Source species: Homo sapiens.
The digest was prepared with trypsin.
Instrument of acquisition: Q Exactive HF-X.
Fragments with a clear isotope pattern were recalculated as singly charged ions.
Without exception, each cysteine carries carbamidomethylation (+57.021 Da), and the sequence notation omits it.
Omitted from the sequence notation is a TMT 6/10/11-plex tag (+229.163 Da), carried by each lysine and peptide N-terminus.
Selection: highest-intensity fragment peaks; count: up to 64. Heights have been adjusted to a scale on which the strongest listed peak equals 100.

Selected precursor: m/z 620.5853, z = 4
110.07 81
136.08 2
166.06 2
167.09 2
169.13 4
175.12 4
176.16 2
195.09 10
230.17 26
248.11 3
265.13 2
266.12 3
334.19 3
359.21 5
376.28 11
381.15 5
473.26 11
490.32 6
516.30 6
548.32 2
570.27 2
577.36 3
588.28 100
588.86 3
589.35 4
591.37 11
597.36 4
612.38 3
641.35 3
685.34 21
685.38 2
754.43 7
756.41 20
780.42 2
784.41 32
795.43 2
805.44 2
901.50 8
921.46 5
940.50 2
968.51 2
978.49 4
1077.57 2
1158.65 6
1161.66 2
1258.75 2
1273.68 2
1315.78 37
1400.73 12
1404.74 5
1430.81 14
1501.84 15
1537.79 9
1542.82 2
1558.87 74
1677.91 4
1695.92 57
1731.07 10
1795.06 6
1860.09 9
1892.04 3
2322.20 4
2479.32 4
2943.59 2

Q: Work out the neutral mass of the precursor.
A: Computed: 2478.312 Da. Method: (m/z − 1.00728) × 4.

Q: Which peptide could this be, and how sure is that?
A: ENDPVHGADGKFYTNK - 99%

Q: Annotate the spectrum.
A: 376.28 is y1, 490.32 is y2, 591.37 is y3, 754.43 is y4, 901.50 is y5, 1258.75 is y6, 1315.78 is y7, 1430.81 is y8, 1501.84 is y9, 1558.87 is y10, 1695.92 is y11, 1892.04 is y13, 359.21 is b1, 473.26 is b2, 588.28 is b3, 685.34 is b4, 784.41 is b5, 921.46 is b6, 978.49 is b7, 1677.91 is y11-H2O, 570.27 is b3-H2O, 756.41 is a5, 2479.32 is precursor, 167.09 is internal HG-CO, 195.09 is internal HG, 266.12 is internal HGA, 334.19 is internal PVH, 381.15 is internal HGAD, 110.07 is H immonium, 136.08 is Y immonium, 230.17 is tag ion

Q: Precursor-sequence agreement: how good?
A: Expected m/z 620.5851; deviation +0.4 ppm.

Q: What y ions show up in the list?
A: y1, y2, y3, y4, y5, y6, y7, y8, y9, y10, y11 and y13.

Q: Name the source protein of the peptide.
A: Serine protease inhibitor Kazal-type 5 (SPINK5, Q9NQ38), residues 933 to 948.